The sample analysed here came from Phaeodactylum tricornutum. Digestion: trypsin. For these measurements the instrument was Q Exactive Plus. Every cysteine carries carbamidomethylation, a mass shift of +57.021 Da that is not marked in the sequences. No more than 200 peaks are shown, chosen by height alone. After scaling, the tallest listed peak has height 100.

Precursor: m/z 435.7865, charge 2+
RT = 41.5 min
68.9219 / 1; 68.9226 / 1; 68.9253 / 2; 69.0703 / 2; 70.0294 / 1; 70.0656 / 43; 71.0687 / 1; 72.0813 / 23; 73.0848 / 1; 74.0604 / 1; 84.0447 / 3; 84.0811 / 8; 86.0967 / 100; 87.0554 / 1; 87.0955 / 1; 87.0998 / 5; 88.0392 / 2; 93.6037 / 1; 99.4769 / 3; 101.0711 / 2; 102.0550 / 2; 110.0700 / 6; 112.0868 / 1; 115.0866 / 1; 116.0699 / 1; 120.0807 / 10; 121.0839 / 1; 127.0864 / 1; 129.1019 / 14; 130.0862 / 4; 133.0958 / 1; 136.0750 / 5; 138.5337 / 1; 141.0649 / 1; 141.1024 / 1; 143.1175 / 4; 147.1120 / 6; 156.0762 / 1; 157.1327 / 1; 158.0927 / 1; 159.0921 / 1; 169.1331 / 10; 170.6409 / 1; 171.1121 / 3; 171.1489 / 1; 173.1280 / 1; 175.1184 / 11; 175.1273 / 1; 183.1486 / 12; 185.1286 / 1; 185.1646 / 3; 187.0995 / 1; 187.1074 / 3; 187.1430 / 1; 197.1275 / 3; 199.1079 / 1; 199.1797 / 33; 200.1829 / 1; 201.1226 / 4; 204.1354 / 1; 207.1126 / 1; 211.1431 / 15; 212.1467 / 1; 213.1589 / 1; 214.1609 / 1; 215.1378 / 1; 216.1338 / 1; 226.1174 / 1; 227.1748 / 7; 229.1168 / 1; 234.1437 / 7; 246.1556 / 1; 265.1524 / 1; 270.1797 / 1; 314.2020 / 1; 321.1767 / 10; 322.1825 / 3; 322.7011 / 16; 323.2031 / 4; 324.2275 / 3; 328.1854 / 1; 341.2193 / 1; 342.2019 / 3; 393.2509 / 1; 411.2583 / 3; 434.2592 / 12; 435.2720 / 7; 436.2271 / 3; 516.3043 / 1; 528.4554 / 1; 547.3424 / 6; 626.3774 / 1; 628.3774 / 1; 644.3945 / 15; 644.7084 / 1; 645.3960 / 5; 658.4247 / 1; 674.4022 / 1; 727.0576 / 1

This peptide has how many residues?
The peptide has 8 residues.

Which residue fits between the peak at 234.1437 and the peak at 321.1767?
It works out to 87.0330, which fits serine (S) (residue mass 87.0320).

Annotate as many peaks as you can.
y1 at 147.11; y2 at 234.14; y3 at 321.18; y5 at 547.34; y6 at 644.39; y6^2+ at 322.70; b2 at 227.17; b3 at 324.23; y1-H2O at 129.10; y1-NH3 at 130.09; y2-H2O at 216.13; a2 at 199.18; IS-CO internal at 173.13; IP-CO internal at 183.15; IS internal at 201.12; IP internal at 211.14; PLIS internal at 411.26; immonium P at 70.07; immonium K-NH3 at 84.08; immonium L/I at 86.10; immonium P 13C at 71.07; immonium L/I 13C at 87.10; a2 13C at 200.18; IP internal 13C at 212.15; y3 13C at 322.18; y6^2+ 13C at 323.20; y6 13C at 645.40

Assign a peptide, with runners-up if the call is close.
IIPLISSK (confidence 98%)

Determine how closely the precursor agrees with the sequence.
Calculation gives m/z 435.7866, hence an error of -0.2 ppm.

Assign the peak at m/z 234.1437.
The ion at m/z 234.1437 is y2, corresponding to the last 2 residues (SK), charge 1+.

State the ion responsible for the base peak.
Ion: immonium L/I. m/z: 86.0967. Corresponds to the immonium ion of leucine or isoleucine.

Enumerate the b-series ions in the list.
b2 and b3.